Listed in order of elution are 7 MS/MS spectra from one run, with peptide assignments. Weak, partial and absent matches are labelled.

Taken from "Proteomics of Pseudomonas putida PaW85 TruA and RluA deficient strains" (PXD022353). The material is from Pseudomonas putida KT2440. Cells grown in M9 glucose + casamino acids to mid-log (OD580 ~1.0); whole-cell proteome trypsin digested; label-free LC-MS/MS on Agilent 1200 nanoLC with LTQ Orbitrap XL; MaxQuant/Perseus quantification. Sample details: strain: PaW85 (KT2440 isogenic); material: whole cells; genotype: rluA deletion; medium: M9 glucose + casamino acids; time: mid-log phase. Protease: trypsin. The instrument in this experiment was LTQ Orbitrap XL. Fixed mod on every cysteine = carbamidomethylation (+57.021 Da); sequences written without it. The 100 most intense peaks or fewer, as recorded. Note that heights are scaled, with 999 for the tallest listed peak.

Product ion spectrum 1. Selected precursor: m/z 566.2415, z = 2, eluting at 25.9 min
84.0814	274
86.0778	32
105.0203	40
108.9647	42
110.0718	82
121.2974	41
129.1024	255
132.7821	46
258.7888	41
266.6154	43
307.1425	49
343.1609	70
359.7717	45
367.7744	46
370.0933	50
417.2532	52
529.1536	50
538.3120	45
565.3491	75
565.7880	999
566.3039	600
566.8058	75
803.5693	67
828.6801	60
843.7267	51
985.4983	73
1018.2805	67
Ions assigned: nothing assigned
Ranking: not identified

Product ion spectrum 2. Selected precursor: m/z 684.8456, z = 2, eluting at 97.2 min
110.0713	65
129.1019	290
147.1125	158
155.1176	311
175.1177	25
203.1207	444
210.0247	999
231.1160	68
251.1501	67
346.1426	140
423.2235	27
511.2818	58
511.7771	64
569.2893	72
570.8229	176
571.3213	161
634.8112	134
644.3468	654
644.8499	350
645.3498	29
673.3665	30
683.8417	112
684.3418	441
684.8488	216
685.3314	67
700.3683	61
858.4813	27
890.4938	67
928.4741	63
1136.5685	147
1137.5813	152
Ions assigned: nothing assigned
Ranking: no peptide assigned
Part of the spectrum fits: VMDYGKHLFEK (2+, m/z 683.84): 147.1125 -> y1; 231.1160 -> b2; 346.1426 -> b3; 423.2235 -> y3; 673.3665 -> y5; 858.4813 -> y7; 1136.5685 -> y9

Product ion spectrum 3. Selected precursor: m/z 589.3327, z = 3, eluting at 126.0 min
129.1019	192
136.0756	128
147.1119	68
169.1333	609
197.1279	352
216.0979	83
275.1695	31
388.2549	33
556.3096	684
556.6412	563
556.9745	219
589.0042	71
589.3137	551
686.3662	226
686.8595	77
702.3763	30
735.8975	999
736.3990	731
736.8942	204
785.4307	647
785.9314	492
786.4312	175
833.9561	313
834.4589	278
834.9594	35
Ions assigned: 147.1119 -> y1; 785.4307 -> y14++; 833.9561 -> y15++; 556.3096 -> y15+++; 197.1279 -> b2; 129.1019 -> y1-H2O; 169.1333 -> a2; 136.0756 -> immonium Y; 556.6412 -> y15+++ M+1; 556.9745 -> y15+++ M+2; 785.9314 -> y14++ M+1; 786.4312 -> y14++ M+2; 834.4589 -> y15++ M+1; 834.9594 -> y15++ M+2
Ranking:
1. VPPVVPAPKKEDAQYK (60%)

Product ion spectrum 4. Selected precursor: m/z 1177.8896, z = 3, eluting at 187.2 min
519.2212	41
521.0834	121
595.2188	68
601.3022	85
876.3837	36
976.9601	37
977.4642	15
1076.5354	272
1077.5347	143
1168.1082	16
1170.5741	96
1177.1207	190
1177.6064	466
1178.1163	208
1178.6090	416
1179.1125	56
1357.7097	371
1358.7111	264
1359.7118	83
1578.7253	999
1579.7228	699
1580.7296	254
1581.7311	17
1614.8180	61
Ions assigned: nothing assigned
Ranking: unassigned

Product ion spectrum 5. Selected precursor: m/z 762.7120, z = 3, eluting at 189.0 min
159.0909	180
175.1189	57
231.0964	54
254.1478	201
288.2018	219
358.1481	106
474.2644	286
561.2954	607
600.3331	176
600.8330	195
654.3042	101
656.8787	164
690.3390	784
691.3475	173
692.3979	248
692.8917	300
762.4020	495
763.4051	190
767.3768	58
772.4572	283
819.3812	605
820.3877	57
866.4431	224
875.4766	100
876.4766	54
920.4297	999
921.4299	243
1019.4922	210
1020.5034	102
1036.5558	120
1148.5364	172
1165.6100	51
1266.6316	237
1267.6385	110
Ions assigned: nothing assigned
Ranking: unassigned

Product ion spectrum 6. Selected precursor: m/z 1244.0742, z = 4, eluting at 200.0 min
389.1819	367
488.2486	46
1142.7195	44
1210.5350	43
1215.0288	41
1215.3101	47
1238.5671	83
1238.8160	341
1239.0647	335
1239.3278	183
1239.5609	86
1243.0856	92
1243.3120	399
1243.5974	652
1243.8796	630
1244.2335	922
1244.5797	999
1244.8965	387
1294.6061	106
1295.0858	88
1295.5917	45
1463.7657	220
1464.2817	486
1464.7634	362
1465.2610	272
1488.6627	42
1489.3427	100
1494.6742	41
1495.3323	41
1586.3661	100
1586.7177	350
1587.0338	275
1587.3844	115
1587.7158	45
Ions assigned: nothing assigned
Ranking: no reliable match

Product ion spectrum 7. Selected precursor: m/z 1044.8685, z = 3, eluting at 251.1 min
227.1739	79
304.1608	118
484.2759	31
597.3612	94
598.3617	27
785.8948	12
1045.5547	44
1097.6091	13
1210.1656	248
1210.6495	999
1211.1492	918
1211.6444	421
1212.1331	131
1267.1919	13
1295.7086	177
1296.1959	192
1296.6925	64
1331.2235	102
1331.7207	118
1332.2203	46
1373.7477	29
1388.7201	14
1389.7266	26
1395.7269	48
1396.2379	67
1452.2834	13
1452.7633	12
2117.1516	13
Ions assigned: nothing assigned
Ranking: no confident match